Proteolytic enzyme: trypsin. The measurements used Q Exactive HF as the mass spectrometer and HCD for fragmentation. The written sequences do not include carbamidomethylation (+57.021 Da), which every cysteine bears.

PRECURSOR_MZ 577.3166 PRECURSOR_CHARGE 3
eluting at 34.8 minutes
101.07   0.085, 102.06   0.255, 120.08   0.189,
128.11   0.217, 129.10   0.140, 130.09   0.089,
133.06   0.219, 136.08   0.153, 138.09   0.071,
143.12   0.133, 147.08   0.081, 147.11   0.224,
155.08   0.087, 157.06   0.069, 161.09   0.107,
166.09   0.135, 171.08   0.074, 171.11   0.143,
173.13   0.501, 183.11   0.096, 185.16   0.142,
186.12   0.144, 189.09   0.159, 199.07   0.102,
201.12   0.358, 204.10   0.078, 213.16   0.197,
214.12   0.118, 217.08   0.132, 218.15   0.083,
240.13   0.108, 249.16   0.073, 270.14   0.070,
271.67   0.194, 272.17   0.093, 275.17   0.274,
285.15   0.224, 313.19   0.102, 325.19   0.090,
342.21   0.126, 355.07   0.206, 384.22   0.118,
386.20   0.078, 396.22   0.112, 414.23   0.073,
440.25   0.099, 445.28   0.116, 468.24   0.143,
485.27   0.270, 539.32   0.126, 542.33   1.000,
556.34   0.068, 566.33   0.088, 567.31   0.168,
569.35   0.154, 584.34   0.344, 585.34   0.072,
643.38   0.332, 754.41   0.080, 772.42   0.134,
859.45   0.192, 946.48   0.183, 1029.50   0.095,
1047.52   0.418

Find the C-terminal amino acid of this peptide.
Lysine, K.

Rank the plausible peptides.
#1 VTGLNVVTSSETPGLGAK [0.99]

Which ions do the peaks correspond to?
y1 at 147.11, y2 at 218.15, y3 at 275.17, y3^2+ at 138.09, y5 at 445.28, y6 at 542.33, y6^2+ at 271.67, y7 at 643.38, y8 at 772.42, y9 at 859.45, y10 at 946.48, y11 at 1047.52, b2 at 201.12, b5 at 485.27, b6 at 584.34, y1-H2O at 129.10, y1-NH3 at 130.09, y7-H2O^2+ at 313.19, y8-H2O at 754.41, y11-H2O at 1029.50, b2-H2O at 183.11, b3-H2O at 240.13, b5-NH3 at 468.24, b6-H2O at 566.33, b6-NH3 at 567.31, a2 at 173.13, a6 at 556.34, int GL-CO at 143.12, int PG at 155.08, int TS-CO at 161.09, int TS-H2O at 171.08, int GL at 171.11, int NV-CO at 186.12, int TS at 189.09, int SE-H2O at 199.07, int NV at 214.12, int SE at 217.08, int GLN at 285.15, int PGLG at 325.19, int GLNV at 384.22, int TGLN at 386.20, int PGLGA at 396.22, int NVVT at 414.23, E immonium at 102.06

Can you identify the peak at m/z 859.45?
m/z 859.45 corresponds to y9, i.e. the last 9 residues (SETPGLGAK), charge 1+.